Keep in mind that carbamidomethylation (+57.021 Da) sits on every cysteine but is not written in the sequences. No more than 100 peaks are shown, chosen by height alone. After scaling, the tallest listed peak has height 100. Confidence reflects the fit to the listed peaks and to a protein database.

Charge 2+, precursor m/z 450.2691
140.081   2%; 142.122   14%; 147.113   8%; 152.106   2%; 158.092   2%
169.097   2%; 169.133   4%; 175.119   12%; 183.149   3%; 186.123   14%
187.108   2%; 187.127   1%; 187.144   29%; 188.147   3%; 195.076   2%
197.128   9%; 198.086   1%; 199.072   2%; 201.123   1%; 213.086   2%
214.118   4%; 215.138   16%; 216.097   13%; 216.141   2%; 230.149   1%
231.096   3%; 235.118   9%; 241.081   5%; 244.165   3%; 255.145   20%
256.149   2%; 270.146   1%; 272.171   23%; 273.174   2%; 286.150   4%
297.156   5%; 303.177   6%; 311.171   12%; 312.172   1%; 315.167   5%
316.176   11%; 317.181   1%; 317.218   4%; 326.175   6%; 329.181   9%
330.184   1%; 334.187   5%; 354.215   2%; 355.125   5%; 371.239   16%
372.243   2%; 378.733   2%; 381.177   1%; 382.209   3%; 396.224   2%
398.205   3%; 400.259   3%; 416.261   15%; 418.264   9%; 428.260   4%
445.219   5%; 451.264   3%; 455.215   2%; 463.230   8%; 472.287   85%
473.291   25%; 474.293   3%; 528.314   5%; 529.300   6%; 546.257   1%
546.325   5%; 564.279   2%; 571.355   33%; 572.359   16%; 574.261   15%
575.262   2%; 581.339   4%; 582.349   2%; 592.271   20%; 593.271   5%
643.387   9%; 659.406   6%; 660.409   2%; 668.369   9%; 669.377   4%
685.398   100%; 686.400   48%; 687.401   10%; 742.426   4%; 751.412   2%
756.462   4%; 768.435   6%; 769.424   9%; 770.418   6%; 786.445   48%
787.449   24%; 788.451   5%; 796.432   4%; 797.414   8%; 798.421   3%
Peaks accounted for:
y(1): 175.119
y(2): 272.171
y(3): 371.239
y(4): 472.287
y(5): 571.355
y(6): 685.398
y(7): 786.445
b(2): 215.138
b(3): 329.181
b(5): 529.300
y(1)-NH3: 158.092
y(2)-NH3: 255.145
y(3)-NH3: 354.215
y(6)-NH3: 668.369
y(7)-H2O: 768.435
y(7)-NH3: 769.424
b(2)-H2O: 197.128
b(3)-H2O: 311.171
a(2): 187.144
internal NV-CO: 186.123
internal TN-H2O: 198.086
internal VT: 201.123
internal NV: 214.118
internal TN: 216.097
internal TNV-H2O: 297.156
internal TNV: 315.167
internal NV-CO M+1: 187.127
a(2) M+1: 188.147
b(2) M+1: 216.141
y(2)-NH3 M+1: 256.149
y(2) M+1: 273.174
b(3)-H2O M+1: 312.172
b(3) M+1: 330.184
y(3) M+1: 372.243
y(4) M+1: 473.291
y(4) M+2: 474.293
y(5) M+1: 572.359
y(6)-NH3 M+1: 669.377
y(6) M+1: 686.400
y(6) M+2: 687.401
y(7) M+1: 787.449
y(7) M+2: 788.451
Candidates: {"ITNVTVPR": "firm, 99%"}
Modifications: none; Calculated monoisotopic mass: 898.5236 Da; Precursor error: +0.0 ppm; Matched intensity: 70%; Cleavages seen: 7 of 7; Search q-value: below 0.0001; Order not fixed by the main ion series: none
Another precursor seems to contribute: HPVEEPLQTGIK/3 at m/z 449.91, with y(1) 147.113, b(2) 235.118, y(3) 317.218, b(3) 334.187, y(4) 418.264, b(4) 463.230, y(5) 546.325, b(5) 592.271, y(6) 659.406, y(7) 756.462

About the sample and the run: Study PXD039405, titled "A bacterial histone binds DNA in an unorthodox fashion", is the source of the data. Sample details: organism: Bdellovibrio bacteriovorus; material: cells; extract: whole cell extract; method: Q Exactive, HCD, 120 min gradient. The digesting enzyme was trypsin. Fragmentation = HCD.